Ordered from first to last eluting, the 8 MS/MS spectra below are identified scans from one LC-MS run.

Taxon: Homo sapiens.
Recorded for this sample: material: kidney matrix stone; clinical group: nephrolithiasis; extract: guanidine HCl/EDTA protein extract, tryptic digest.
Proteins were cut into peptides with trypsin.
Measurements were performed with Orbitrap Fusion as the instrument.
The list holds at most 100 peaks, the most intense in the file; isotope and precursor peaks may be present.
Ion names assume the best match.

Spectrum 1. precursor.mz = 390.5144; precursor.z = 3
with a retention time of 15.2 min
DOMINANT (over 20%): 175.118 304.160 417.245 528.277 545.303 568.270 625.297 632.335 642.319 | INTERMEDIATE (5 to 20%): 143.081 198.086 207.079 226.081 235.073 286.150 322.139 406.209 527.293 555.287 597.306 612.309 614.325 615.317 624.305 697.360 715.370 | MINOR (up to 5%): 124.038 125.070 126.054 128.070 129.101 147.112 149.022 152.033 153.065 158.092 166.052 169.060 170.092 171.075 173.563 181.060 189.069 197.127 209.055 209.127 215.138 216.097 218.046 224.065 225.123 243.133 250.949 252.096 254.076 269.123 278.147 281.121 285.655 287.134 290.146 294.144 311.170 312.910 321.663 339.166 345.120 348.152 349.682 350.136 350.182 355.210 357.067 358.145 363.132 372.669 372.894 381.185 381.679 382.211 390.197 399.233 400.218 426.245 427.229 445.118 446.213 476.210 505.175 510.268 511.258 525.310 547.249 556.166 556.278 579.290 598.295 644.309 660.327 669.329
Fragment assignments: 158.092 [y1-NH3], 175.118 [y1], 198.086 [internal-SQ-H2O], 209.127 [y3++], 215.138 [internal-LE-CO], 216.097 [internal-SQ], 225.123 [internal-LE-H2O], 235.073 [a2], 243.133 [internal-LE], 286.150 [y2-H2O], 287.134 [y2-NH3], 304.160 [y2], 345.120 [internal-M[+15.9949]SQ-H2O], 363.132 [internal-M[+15.9949]SQ], 381.185 [y6-H2O++], 381.679 [y6-NH3++], 399.233 [y3-H2O], 400.218 [y3-NH3], 417.245 [y3], 527.293 [y4-H2O], 528.277 [y4-NH3], 545.303 [y4], 614.325 [y5-H2O], 632.335 [y5], 715.370 [y6-CH4SO]
Putative peptide: TC[+58.0055]KM[+15.9949]SQLER
Estimated confidence: 90%

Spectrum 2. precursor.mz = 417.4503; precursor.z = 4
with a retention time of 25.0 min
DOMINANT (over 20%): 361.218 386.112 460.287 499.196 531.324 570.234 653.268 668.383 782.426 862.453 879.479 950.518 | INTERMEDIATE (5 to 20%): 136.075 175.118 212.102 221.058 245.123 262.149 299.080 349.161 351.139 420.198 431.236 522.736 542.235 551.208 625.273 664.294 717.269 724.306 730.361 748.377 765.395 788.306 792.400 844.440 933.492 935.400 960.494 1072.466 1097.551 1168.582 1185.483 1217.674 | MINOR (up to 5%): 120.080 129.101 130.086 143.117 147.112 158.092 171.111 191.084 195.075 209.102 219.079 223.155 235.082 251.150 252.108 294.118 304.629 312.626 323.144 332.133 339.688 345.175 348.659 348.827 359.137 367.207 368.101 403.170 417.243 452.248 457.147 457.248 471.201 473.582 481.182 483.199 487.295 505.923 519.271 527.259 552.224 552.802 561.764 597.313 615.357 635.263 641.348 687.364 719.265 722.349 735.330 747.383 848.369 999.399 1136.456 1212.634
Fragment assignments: 143.117 [internal-AV-CO], 158.092 [y1-NH3], 171.111 [internal-AV], 175.118 [y1], 191.084 [internal-AM[+15.9949]-CO], 209.102 [internal-HA], 212.102 [internal-PN], 219.079 [internal-AM[+15.9949]], 221.058 [a2], 223.155 [internal-HL-CO], 245.123 [y2-NH3], 251.150 [internal-HL], 252.108 [internal-NH], 262.149 [y2], 299.080 [internal-C[+58.0055]H], 323.144 [internal-NHA], 349.161 [internal-PNH], 359.137 [b6++], 361.218 [y3], 368.101 [b3-H2O], 386.112 [b3], 403.170 [b11+++], 420.198 [internal-APNH], 431.236 [y8-H2O++], 460.287 [y4], 471.201 [a4], 473.582 [y13+++], 481.182 [b4-H2O], 483.199 [internal-C[+58.0055]HLA], 499.196 [b4], 527.259 [y14+++], 531.324 [y5], 542.235 [a5], 552.224 [b5-H2O], 570.234 [b5], 653.268 [b6-CH4SO], 668.383 [y6], 717.269 [b6], 724.306 [b7-CH4SO], 765.395 [y7-NH3], 782.426 [y7], 788.306 [b7], 862.453 [y8-NH3], 879.479 [y8], 933.492 [y9-NH3], 935.400 [b9-CH4SO], 950.518 [y9], 999.399 [b9], 1072.466 [b10-CH4SO], 1097.551 [y10], 1136.456 [b10], 1168.582 [y11], 1217.674 [y12-CH4SO]
Putative peptide: SC[+58.0055]HLAM[+15.9949]APNHAVVSR
Estimated confidence: 90%

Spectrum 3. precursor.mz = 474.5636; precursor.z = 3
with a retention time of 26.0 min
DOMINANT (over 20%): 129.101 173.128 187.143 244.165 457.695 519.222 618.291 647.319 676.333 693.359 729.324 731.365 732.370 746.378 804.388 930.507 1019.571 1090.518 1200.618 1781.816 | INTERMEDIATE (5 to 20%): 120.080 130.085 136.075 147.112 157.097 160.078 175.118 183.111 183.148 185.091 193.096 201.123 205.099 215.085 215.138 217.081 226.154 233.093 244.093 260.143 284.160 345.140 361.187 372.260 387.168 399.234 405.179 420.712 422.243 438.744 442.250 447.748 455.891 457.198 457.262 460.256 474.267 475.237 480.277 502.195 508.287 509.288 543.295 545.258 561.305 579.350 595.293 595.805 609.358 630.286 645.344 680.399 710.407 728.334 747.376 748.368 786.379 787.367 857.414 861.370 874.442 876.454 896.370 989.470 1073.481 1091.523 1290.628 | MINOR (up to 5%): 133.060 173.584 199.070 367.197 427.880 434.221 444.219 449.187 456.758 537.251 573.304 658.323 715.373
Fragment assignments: 129.101 [y1-H2O], 130.085 [y1-NH3], 147.112 [y1], 226.154 [y2-H2O], 244.165 [y2], 260.143 [b2], 345.140 [internal-TDQ], 361.187 [b3], 387.168 [y3-H2O], 405.179 [y3], 442.250 [b4-H2O], 460.256 [b4], 502.195 [y4-NH3], 519.222 [y4], 543.295 [b5-H2O], 561.305 [b5], 618.291 [y5], 658.323 [b6-H2O], 676.333 [b6], 729.324 [y6-NH3], 786.379 [b7-H2O], 787.367 [b7-NH3], 804.388 [b7], 861.370 [y7]
Putative peptide: KMTVTDQVNC[+58.0055]PK
Estimated confidence: 90%

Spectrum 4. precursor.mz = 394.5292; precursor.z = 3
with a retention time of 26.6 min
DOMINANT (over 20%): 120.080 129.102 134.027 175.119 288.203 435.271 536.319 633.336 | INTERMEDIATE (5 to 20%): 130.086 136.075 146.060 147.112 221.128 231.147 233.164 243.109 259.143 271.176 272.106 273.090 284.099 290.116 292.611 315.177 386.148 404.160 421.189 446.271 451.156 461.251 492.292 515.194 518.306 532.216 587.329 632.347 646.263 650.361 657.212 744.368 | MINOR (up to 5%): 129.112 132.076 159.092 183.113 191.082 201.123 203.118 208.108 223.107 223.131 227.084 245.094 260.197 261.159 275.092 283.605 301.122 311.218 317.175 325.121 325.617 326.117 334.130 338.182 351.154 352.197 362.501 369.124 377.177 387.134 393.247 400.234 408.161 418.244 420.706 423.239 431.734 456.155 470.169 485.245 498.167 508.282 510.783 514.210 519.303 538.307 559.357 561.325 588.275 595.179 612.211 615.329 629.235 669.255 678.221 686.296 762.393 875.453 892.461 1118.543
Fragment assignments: 120.080 [imm(F)], 129.112 [imm(R)], 134.027 [a1], 175.119 [y1], 233.164 [internal-FL-CO], 243.109 [internal-NQ], 261.159 [internal-FL], 271.176 [y2-NH3], 272.106 [b2-H2O], 273.090 [b2-NH3], 288.203 [y2], 290.116 [b2], 317.175 [y5-NH3++], 386.148 [b3-H2O], 387.134 [b3-NH3], 404.160 [b3], 418.244 [y3-NH3], 435.271 [y3], 485.245 [internal-KNQN], 510.783 [y8++], 514.210 [b4-H2O], 515.194 [b4-NH3], 518.306 [y4-H2O], 532.216 [b4], 536.319 [y4], 629.235 [b5-NH3], 632.347 [y5-H2O], 633.336 [y5-NH3], 646.263 [b5], 650.361 [y5], 892.461 [y7]
Putative peptide: C[+58.0055]KNQNTFLR
Estimated confidence: 90%

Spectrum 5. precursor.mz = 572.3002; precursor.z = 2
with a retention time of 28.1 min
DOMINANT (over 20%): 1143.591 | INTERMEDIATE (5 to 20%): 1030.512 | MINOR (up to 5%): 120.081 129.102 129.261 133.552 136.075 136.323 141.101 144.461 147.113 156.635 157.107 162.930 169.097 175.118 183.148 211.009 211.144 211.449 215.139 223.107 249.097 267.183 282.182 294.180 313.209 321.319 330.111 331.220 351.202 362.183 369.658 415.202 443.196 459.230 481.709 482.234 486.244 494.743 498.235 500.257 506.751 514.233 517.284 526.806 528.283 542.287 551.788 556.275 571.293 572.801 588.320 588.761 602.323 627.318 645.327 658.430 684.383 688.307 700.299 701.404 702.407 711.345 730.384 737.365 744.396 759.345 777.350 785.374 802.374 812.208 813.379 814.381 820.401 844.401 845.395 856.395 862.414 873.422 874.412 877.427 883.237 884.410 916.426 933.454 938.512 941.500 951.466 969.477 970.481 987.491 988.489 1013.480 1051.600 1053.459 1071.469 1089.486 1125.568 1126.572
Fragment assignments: 157.107 [y1-H2O], 175.118 [y1], 183.148 [a2], 211.144 [b2], 282.182 [b3], 313.209 [y2-H2O], 330.111 [internal-PAC[+58.0055]], 331.220 [y2], 351.202 [y6++], 415.202 [a4], 443.196 [b4], 500.257 [y4-NH3], 506.751 [y9-H2O++], 514.233 [internal-PAC[+58.0055]IA], 517.284 [y4], 528.283 [a5], 556.275 [b5], 588.320 [y5], 627.318 [b6], 684.383 [y6-NH3], 701.404 [y6], 702.407 [y6 13C], 813.379 [b8], 814.381 [b8 13C], 844.401 [y7-H2O], 845.395 [y7-NH3], 862.414 [y7], 916.426 [y8-NH3], 933.454 [y8], 951.466 [b9-H2O], 969.477 [b9], 970.481 [b9 13C], 1013.480 [y9-NH3], 1030.512 [y9], 1143.591 [prec]
Putative peptide: IPAC[+58.0055]IAGERR
Estimated confidence: 90%

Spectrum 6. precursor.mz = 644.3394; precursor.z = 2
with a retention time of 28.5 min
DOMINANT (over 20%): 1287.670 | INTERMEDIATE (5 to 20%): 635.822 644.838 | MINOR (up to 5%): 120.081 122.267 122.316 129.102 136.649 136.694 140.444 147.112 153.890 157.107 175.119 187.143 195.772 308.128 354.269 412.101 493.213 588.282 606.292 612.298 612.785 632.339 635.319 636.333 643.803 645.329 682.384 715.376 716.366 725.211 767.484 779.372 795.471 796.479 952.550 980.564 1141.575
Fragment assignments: 129.102 [y1-H2O], 147.112 [y1], 308.128 [y2], 493.213 [y4], 606.292 [y5], 635.822 [prec-NH3++], 682.384 [b6], 795.471 [b7], 796.479 [b7 13C], 980.564 [b9], 1141.575 [b10], 1287.670 [prec]
Putative peptide: RPSEIVIGQC[+58.0055]K
Estimated confidence: 90%

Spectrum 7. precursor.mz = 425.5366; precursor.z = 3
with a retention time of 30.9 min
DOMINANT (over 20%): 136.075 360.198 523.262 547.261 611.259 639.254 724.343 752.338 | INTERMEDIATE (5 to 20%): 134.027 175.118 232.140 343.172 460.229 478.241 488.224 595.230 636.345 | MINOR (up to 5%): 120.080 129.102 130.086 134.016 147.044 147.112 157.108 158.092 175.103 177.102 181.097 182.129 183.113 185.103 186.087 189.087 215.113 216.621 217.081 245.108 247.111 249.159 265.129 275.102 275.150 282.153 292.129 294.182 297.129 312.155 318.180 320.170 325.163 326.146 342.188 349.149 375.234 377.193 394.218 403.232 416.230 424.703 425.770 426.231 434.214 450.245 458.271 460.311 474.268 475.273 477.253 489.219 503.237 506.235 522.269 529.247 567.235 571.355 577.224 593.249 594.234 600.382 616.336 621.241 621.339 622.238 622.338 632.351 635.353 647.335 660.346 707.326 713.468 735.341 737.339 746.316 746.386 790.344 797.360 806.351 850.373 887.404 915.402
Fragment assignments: 136.075 [imm(Y)], 157.108 [y1-H2O], 158.092 [y1-NH3], 175.118 [y1], 186.087 [internal-QG], 215.113 [y2-NH3], 232.140 [y2], 292.129 [internal-YQ], 320.170 [b2], 342.188 [y3-H2O], 343.172 [y3-NH3], 349.149 [internal-YQG], 360.198 [y3], 377.193 [b3], 450.245 [a4], 460.229 [b4-H2O], 478.241 [b4], 506.235 [y4-NH3], 523.262 [y4], 611.259 [a5], 621.241 [b5-H2O], 636.345 [y5], 639.254 [b5], 724.343 [a6], 752.338 [b6], 797.360 [y6], 887.404 [a7], 915.402 [b7]
Putative peptide: RYGTC[+58.0055]IYQGR
Estimated confidence: 90%

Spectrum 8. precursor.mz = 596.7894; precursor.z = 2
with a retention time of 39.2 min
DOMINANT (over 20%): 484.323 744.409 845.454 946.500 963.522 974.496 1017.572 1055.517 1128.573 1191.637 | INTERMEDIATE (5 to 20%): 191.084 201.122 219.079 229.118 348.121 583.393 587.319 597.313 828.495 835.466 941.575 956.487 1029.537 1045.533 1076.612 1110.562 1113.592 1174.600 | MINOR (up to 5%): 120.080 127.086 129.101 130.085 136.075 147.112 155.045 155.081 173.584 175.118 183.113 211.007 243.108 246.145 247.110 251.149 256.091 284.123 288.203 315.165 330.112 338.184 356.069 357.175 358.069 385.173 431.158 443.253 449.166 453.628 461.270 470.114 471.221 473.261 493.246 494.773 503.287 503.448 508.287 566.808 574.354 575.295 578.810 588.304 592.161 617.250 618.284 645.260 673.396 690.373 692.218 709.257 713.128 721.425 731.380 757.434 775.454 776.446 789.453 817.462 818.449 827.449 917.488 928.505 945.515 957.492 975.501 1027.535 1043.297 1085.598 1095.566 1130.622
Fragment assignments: 155.081 [b2-CH4SO], 175.118 [y1], 191.084 [a2], 219.079 [b2], 284.123 [b3-CH4SO], 288.203 [y2], 330.112 [b3-H2O], 348.121 [b3], 385.173 [b4-CH4SO], 431.158 [b4-H2O], 449.166 [b4], 484.323 [y4], 583.393 [y5], 709.257 [b6], 744.409 [y6], 827.449 [y7-H2O], 845.454 [y7], 956.487 [y8-H2O], 957.492 [y8-H2O 13C], 974.496 [y8], 975.501 [y8 13C], 1027.535 [y9-H2O], 1045.533 [y9]
Putative peptide: M[+15.9949]AETC[+58.0055]VPVLR
Estimated confidence: 90%